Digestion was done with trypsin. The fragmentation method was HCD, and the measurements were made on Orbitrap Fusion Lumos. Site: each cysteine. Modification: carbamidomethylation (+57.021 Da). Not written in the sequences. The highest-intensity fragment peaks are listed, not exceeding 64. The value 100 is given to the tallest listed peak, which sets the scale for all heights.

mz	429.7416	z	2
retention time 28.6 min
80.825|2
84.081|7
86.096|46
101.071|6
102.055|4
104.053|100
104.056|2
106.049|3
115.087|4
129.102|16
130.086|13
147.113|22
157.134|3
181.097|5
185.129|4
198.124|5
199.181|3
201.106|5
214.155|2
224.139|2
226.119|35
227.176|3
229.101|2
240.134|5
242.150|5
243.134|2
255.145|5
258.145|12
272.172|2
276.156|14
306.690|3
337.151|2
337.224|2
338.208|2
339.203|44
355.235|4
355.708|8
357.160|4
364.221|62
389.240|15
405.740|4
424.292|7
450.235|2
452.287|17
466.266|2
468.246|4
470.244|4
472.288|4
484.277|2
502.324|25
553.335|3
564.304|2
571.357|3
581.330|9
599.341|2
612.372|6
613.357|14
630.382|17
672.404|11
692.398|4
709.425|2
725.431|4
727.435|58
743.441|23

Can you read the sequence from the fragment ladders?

The neutral mass of the precursor (m/z 429.7416, 2+) is 857.469 Da.

y series, read from the C-terminus, beginning at water plus a proton (19.018):
y1 147.113: +128.095 = K
y2 276.156: +129.043 = E
y3 389.240: +113.084 = L/I
y4 502.324: +113.084 = L/I
y5 630.382: +128.058 = Q
y6 727.435: +97.053 = P
Remaining mass between the last y ion and MH+: 131.04 = M

Here is the b series, read from the N-terminus and starting from a proton (1.007):
b2 229.101: +228.094 = a gap, perhaps D + L/I, or E + V, or M + P, or N + N
b3 357.160: +128.059 = Q
b4 470.244: +113.084 = L/I
The last b ion falls 370.22 short of MH+ minus water, which corresponds to an unresolved gap

Assigned peptide MPQLIEK, theoretical mass 857.468 Da. The steps do not tell L from I, so the letters chosen there are not shown by the ladders.

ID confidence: 99%
What each peak is: {"imm. K-NH3": 84.081, "imm. L/I": 86.096, "imm. Q": 101.071, "imm. E": 102.055, "imm. M": 104.053, "y1-H2O": 129.102, "y1-NH3": 130.086, "y1": 147.113, "int. PQ-CO": 198.124, "int. LI-CO": 199.181, "a2": 201.106, "int. QL-CO": 214.155, "int. PQ": 226.119, "int. LI": 227.176, "b2": 229.101, "int. QL": 242.150, "int. IE": 243.134, "y2-H2O": 258.145, "y2": 276.156, "y5-H2O++": 306.690, "int. PQL": 339.203, "int. QLI": 355.235, "y6-NH3++": 355.708, "b3": 357.160, "y6++": 364.221, "y3": 389.240, "int. PQLI": 452.287, "b4": 470.244, "int. QLIE": 484.277, "y4": 502.324, "int. PQLIE": 581.330, "y5-H2O": 612.372, "y5-NH3": 613.357, "y5": 630.382, "y6-H2O": 709.425, "y6": 727.435}